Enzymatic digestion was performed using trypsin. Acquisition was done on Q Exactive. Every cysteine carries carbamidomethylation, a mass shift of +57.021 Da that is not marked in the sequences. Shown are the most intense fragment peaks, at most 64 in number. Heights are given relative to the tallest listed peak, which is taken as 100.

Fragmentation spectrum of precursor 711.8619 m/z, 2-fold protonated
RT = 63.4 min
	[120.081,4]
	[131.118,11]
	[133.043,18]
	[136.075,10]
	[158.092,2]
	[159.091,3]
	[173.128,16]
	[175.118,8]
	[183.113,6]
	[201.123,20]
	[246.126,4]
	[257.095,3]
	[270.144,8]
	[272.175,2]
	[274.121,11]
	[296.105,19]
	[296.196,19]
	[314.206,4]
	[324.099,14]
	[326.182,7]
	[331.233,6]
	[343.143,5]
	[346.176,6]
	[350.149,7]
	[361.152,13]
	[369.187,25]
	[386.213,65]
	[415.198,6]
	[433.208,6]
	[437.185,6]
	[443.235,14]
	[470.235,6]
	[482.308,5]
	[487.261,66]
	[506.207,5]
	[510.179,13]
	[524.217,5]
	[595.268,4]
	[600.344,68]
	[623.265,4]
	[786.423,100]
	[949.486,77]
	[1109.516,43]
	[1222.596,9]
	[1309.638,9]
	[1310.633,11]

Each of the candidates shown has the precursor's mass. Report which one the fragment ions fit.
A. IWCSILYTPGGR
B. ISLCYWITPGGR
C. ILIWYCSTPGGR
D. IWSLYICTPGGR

Choice B (ISLCYWITPGGR). Looking at matched b and y ions, we get 4 for A, 11 for B, 4 for C and 4 for D.

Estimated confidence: 0.99
Fragment matches:
y1+ 175.12
y4+ 386.21
y5+ 487.26
y6+ 600.34
y7+ 786.42
y8+ 949.49
y9+ 1109.52
y10+ 1222.60
y11+ 1309.64
b2+ 201.12
b3+ 314.21
y1-NH3+ 158.09
y4-NH3+ 369.19
y5-NH3+ 470.24
b2-H2O+ 183.11
b3-H2O+ 296.20
a2+ 173.13
int. LC-CO 246.13
int. LC 274.12
int. CY-CO 296.11
int. CY 324.10
int. SLC-H2O 343.14
int. YW 350.15
int. SLC 361.15
int. LCY 437.19
int. CYW 510.18
int. SLCY 524.22
int. LCYW 623.27
C(cam) immonium 133.04
Y immonium 136.08
W immonium 159.09
y11+ 13C 1310.63